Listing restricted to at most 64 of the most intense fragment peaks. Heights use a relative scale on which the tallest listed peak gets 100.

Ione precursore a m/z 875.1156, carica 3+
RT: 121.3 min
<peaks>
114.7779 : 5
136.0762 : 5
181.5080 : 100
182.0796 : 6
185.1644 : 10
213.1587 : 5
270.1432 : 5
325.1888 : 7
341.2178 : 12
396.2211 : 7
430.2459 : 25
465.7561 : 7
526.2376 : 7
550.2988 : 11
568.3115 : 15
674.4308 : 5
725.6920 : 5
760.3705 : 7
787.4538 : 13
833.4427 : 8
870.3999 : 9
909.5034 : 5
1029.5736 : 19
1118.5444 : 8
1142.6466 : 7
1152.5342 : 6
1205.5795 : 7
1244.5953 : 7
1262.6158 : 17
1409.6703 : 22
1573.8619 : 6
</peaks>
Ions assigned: {"182.0796": "y1", "526.2376": "y5", "1152.5342": "y11", "270.1432": "b3", "568.3115": "b6", "833.4427": "b9", "1029.5736": "b11", "1142.6466": "b12", "550.2988": "b6-H2O", "396.2211": "APVQ internal", "136.0762": "imm. Y"}
ID: TAPVQAPPAPVIVTETPEPAMTSGVY
Probability correct: 90%
Other possibilities: none
Molecular formula: C118H187N27O38S
Mass error: -0.1 ppm
Bonds covered: 8 of 25
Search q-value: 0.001
Protein: Protein CDV3 homolog (CDV3, Q9UKY7)
Taxon: Homo sapiens
Observed mass: 2622.325 Da
Specificity: one end was not made by the enzyme
Residues whose order the peaks leave open: T1-P3, V4-A6, P7-A9, P10-V11, V13-E15, T16-M21, T22-V25

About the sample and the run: This sample is of Homo sapiens origin. Recorded for this sample: strain: HEK293T; material: cells; genotype: overexpression of FLAG-tagged LARS; extract: anti-FLAG affinity purification, in-gel digest of LARS band. The proteins had been digested by trypsin. For these measurements the instrument was Orbitrap Eclipse.